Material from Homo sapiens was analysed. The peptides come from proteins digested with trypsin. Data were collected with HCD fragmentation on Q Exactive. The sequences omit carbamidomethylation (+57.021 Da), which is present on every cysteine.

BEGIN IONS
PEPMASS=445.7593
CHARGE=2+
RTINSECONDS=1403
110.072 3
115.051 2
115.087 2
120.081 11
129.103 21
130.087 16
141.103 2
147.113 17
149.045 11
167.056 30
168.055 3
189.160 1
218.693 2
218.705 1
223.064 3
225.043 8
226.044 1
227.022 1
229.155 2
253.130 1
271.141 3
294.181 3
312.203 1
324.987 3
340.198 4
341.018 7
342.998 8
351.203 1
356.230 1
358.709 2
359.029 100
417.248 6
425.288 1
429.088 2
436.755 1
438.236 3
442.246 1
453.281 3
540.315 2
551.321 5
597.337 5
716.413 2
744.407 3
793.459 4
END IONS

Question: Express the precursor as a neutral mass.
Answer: Subtract 1.00728 from the m/z and multiply the result by 2: 889.504 Da.

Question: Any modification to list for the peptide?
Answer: Yes, this peptide has a diglycine remnant of ubiquitin on K2.

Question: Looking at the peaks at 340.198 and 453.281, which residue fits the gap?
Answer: For a gap of 113.083, the match is leucine or isoleucine (L/I), with residue mass 113.084.

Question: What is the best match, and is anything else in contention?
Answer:
1. PK[GG]LSGFK	99%

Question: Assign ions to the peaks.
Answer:
ion	m/z
F immonium	120.081
y1-H2O	129.103
y1-NH3	130.087
y1	147.113
y2	294.181
a2	312.203
b2	340.198
y3	351.203
a3	425.288
prec-H2O(2+)	436.755
y4	438.236
b3	453.281
b4	540.315
y5	551.321
b5	597.337
a6	716.413
b6	744.407
y6	793.459